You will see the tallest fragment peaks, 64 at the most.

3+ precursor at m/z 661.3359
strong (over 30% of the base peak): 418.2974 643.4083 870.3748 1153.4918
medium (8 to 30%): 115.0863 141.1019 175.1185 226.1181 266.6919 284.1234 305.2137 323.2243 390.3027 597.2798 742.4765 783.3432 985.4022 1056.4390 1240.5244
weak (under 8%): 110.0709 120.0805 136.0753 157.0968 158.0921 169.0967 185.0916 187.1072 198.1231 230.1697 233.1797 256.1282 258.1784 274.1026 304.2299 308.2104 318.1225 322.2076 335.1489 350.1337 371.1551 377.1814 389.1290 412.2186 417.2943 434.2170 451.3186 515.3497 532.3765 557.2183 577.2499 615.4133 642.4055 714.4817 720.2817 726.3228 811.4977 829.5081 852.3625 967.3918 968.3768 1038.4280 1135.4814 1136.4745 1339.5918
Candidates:
  (+304.21)-LPQVSPADSGEYVC(+57.02)R (secure)
Molecular formula: C79[13C]7H137N21[15N]2O28S; Species: Homo sapiens; Neutral mass: 1980.986 Da; Residues the ladder does not order: none
Peak assignments: 136.08 = immonium Y | 141.10 = int(PA-CO) | 157.10 = int(SP-CO) | 158.09 = y1-NH3 | 169.10 = int(PA) | 175.12 = y1 | 185.09 = int(SP) | 187.11 = int(VS) | 198.12 = int(PQ-CO) | 226.12 = int(PQ) | 256.13 = int(SPA) | 274.10 = int(ADS) | 284.12 = int(PAD) | 305.21 = cleaved tag | 318.12 = y2-NH3 | 335.15 = y2 | 350.13 = int(GEY) | 371.16 = int(SPAD) | 389.13 = int(DSGE) | 390.30 = a1 | 412.22 = int(PQVS) | 418.30 = b1 | 434.22 = y3 | 515.35 = b2 | 557.22 = int(PADSGE) | 577.25 = y10 2+ | 597.28 = y4 | 615.41 = a3 | 643.41 = b3 | 714.48 = a4 | 726.32 = y5 | 742.48 = b4 | 783.34 = y6 | 811.50 = b5-H2O | 829.51 = b5 | 852.36 = y7-H2O | 870.37 = y7 | 967.39 = y8-H2O | 968.38 = y8-NH3 | 985.40 = y8 | 1038.43 = y9-H2O | 1056.44 = y9 | 1135.48 = y10-H2O | 1136.47 = y10-NH3 | 1153.49 = y10 | 1240.52 = y11 | 1339.59 = y12

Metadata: The origin of the sample is Homo sapiens. Peptides were produced with trypsin as the protease. Setup: Orbitrap Exploris 480, HCD.